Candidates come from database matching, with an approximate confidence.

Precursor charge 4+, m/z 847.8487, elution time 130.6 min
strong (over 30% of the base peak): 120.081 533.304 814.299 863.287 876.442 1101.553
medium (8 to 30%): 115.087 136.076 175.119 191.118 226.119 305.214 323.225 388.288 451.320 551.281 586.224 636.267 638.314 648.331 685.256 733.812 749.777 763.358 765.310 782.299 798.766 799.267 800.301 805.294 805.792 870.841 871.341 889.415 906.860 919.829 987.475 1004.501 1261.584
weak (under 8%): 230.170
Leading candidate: (+304.21)-AM(+15.99)DNHS(+79.97)DS(+79.97)EEELAAFC(+57.02)PQLDDSTVAR
Est. probability: 0.99
Mods: a TMTpro tag on the N-terminus, oxidation on M2, phosphorylation on S6, phosphorylation on S8 and carbamidomethylation on C16 | Chemical formula: C126[13C]7H209N35[15N]2O58P2S2 | Mass error: +0.7 ppm | Bond coverage: 14 of 25 | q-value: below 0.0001 | Protein: Reticulophagy regulator 3 (RETREG3, Q86VR2)
Peaks accounted for:
* 1101.553 = y10
* 120.081 = imm F
* 863.287 = b11(2+)
* 814.299 = b11-98(2+)
* 533.304 = y5
* 876.442 = y8
* 763.358 = y7
* 648.331 = y6
* 226.119 = int. PQ
* 749.777 = b10-98(2+)
* 799.267 = b10(2+)+i
* 685.256 = b9-98(2+)
* 871.341 = b12-98(2+)+i
* 175.119 = y1
* 305.214 = intact tag
* 987.475 = y9-17
* 919.829 = b12(2+)
* 1004.501 = y9
* 798.766 = b10(2+)
* 1261.584 = y11
* 638.314 = b3
* 551.281 = y10(2+)
* 870.841 = b12-98(2+)
* 586.224 = b7(2+)
* 889.415 = b5

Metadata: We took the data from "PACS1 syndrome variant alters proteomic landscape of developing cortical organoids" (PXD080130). The sample analysed here came from Homo sapiens. Conditions of this sample: material: cortical organoids. For digestion, trypsin was used. The mass spectrometer used was Orbitrap Fusion Lumos, with HCD as the fragmentation method.